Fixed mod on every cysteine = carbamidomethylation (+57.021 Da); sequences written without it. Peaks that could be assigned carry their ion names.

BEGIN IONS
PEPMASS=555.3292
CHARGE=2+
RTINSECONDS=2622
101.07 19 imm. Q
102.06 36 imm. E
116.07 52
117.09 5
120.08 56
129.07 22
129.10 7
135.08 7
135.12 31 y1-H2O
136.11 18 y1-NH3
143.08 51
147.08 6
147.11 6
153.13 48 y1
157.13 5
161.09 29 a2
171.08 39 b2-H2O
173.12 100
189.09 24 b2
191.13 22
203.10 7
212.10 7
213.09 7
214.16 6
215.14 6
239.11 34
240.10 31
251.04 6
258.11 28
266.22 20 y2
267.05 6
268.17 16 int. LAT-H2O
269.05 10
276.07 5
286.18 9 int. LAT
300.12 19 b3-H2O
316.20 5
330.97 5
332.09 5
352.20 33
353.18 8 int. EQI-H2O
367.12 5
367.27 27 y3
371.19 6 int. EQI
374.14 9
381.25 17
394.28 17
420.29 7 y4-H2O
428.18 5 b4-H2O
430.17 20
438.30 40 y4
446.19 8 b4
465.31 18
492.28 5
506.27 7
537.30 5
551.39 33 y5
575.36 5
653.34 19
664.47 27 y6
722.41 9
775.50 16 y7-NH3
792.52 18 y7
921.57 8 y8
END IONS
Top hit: STEQILATLK[Label:13C(6)]
Match confidence: 99%
Alternative assignments: none
PTMs: a heavy SILAC label on K10 | Chemical formula: C42[13C]6H86N12O17 | Precursor mass error: +0.3 ppm | Matched intensity: 43% | From protein: Pre-mRNA-processing factor 19 (Prpf19, Q99KP6) | Residues: 252-261

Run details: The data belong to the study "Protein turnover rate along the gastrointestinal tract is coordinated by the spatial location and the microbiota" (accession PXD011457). The origin of the sample is Mus musculus. Recorded for this sample: treatment: germ-free. The protease used was trypsin. Fragment ions were generated by HCD.